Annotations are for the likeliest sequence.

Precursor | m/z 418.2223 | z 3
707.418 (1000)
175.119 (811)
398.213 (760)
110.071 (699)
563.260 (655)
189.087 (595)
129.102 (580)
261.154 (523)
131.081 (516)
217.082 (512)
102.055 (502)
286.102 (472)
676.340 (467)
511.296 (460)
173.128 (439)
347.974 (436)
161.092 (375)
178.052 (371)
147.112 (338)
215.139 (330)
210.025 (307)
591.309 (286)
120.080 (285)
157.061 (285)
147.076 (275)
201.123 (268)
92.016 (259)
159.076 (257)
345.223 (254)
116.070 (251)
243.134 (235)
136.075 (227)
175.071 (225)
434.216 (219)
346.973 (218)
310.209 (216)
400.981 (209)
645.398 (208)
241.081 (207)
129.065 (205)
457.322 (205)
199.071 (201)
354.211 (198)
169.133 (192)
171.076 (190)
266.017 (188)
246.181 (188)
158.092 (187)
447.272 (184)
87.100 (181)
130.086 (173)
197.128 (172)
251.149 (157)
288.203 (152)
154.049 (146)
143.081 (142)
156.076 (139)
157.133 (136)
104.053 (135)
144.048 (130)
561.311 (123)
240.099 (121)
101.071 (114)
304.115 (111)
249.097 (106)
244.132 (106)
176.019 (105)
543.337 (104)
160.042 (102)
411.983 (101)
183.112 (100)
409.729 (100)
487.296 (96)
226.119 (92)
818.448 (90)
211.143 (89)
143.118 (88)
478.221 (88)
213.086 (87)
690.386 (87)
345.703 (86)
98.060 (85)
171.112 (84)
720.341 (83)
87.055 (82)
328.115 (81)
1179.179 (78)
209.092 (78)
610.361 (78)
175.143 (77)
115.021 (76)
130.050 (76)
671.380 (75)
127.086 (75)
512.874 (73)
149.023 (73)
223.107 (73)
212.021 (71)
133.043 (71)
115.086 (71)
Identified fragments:
147.112,y1 +K
261.154,y2 +N
131.081,y2++
398.213,y3 +H
511.296,y4 +L
610.361,y5 +V
707.418,y6 +P
354.211,y6++
201.123,b2 +IS
129.102,y1-H2O
130.086,y1-NH3
690.386,y6-NH3
345.703,y6-NH3++
818.448,y7-H2O
409.729,y7-H2O++
183.112,b2-H2O
173.128,a2
286.102,internal SSE-H2O
304.115,internal SSE
310.209,internal PVL
447.272,internal PVLH
561.311,internal PVLHN
87.055,immonium N
102.055,immonium E
110.071,immonium H
Putative peptide: ISSEEPVLHNK - near certain
Formula: C54H89N15O19
Backbone bonds with an ion: 7 of 10
Measured neutral mass: 1251.645 Da
Peptide ends: one end was not made by the enzyme
Residues the ladder does not order: I1-S2, S3-E5

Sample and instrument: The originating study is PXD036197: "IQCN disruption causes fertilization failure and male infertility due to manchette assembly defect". Derived from Mus musculus. Recorded for this sample: strain: C57BL/6J; material: testis; time: 8 weeks of age; extract: calmodulin immunoprecipitation eluate. The protease used was trypsin. Analysis was carried out on Q Exactive HF. Processing: isotope clusters collapsed and converted to charge 1; other peaks left as measured.